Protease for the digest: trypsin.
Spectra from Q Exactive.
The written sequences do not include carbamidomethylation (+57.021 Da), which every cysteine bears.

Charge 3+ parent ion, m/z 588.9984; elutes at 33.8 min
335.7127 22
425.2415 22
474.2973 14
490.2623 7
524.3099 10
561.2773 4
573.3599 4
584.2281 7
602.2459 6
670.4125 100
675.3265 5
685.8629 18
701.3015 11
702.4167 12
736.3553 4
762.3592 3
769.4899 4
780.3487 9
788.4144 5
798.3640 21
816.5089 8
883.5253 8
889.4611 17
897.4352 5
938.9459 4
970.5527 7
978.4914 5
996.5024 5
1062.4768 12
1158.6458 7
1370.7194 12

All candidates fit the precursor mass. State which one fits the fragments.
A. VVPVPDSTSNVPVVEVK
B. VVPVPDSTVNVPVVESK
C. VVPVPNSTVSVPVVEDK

Best fit: A

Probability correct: 99%
Peak labels: 335.71 is y6++; 425.24 is internal-PVVE; 474.30 is y4+; 524.31 is internal-PVVEV; 573.36 is y5+; 602.25 is internal-PDSTSN; 670.41 is y6+; 685.86 is y13++; 769.49 is y7+; 883.53 is y8+; 970.55 is y9+; 978.49 is b10-H2O+; 996.50 is b10+; 1158.65 is y11+; 1370.72 is y13+